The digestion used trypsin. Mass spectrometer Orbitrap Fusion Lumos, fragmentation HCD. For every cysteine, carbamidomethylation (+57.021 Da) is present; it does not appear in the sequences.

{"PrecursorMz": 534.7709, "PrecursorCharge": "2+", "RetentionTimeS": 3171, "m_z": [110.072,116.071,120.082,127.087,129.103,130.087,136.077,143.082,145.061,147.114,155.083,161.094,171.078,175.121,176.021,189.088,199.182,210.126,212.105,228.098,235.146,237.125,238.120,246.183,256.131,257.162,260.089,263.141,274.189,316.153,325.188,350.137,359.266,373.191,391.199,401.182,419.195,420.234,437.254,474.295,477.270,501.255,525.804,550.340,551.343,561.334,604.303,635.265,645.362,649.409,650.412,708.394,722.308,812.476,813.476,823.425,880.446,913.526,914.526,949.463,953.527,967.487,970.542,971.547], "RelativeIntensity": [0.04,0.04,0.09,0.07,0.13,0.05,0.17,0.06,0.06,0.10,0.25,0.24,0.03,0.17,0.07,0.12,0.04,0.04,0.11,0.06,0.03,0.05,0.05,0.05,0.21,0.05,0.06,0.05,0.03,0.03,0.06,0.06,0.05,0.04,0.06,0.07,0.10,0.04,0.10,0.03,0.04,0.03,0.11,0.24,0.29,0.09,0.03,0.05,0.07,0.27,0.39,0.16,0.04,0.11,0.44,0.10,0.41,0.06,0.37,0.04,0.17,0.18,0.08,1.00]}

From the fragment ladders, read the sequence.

A precursor at m/z 534.7709 with charge 2+ means a neutral mass of 1067.527 Da.

y ladder, starting at 19.018 for water plus a proton, read from the C-terminus:
y1 147.114: +128.096 = K
y2 246.183: +99.069 = V
y3 359.266: +113.083 = L/I
y4 474.295: +115.029 = D
y5 561.334: +87.039 = S
y6 708.394: +147.060 = F
y7 823.425: +115.031 = D
y8 880.446: +57.021 = G
y9 967.487: +87.041 = S
Subtract the last y ion from the whole peptide (MH+): 101.05 = T

Match: TSGDFSDLVK, calculated mass 1067.514 Da. The mass differences alone cannot distinguish L from I.

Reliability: firm, 99%
Annotated peaks: 120.08 is immonium F, 129.10 is y1-H2O, 130.09 is y1-NH3, 147.11 is y1, 161.09 is a2, 171.08 is b2-H2O, 189.09 is b2, 228.10 is b3-H2O, 246.18 is y2, 260.09 is internal SGD, 316.15 is internal SDL, 350.14 is internal DFS, 359.27 is y3, 474.30 is y4, 561.33 is y5, 708.39 is y6, 823.43 is y7, 880.45 is y8, 949.46 is y9-H2O, 967.49 is y9